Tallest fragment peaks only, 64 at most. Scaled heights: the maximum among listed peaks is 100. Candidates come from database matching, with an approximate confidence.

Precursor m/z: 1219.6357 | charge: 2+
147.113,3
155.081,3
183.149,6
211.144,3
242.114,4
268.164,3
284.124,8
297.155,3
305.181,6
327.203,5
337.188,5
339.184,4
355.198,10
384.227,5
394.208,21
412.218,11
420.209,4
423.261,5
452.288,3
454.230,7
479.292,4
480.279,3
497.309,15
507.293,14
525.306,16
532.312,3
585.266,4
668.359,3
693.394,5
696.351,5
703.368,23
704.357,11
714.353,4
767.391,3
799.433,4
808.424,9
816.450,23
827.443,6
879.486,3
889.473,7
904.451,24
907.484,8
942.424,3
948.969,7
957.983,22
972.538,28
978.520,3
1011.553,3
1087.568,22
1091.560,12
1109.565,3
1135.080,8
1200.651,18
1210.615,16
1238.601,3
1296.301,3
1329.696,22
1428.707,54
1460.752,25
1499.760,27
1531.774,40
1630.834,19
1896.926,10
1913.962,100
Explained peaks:
- y1, 147.113
- int GP, 155.081
- int PL-CO, 183.149
- int PL, 211.144
- int SGP, 242.114
- int GPL, 268.164
- int PAD, 284.124
- b4-H2O, 297.155
- y3, 305.181
- int GVLG, 327.203
- int LSGP, 355.198
- b5-H2O, 394.208
- b5, 412.218
- int PADVA, 454.230
- a6, 497.309
- b6-H2O, 507.293
- b6, 525.306
- y5, 532.312
- int PADVAM, 585.266
- b8, 693.394
- y7, 703.368
- y8-NH3, 799.433
- b9, 808.424
- y8, 816.450
- a10, 879.486
- b10-H2O, 889.473
- b10, 907.484
- y19-NH3^2+, 948.969
- y10, 972.538
- b11, 978.520
- y11, 1087.568
- b12-H2O, 1091.560
- b12, 1109.565
- y12, 1200.651
- p-H2O^2+, 1210.615
- b13, 1238.601
- y13, 1329.696
- y14, 1460.752
- y15, 1531.774
- y16, 1630.834
- y19-NH3, 1896.926
- y19, 1913.962
ID: GLSGPLPADVAMELN[+0.9840]GVLGNLNGTK (99%)
Mods: deamidation on N15
Calculated monoisotopic mass: 2437.2523 Da
Error: +1.9 ppm
Backbone bonds with an ion: 15 of 24
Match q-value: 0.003
Protein: SUPPRESSOR-OF-WHITE-APRICOT/SURP RNA-binding domain containing protein 1 (SWAP1, O49570)
Position in protein: 262-286
Organism: Arabidopsis thaliana
Observed mass: 2437.257 Da

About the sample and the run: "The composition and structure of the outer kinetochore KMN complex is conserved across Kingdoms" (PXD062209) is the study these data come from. Sample from Arabidopsis thaliana. Sample details: material: cell suspension culture; extract: GSrhino affinity purification, on-bead digest. Protein cleavage by trypsin. Source instrument: Q Exactive.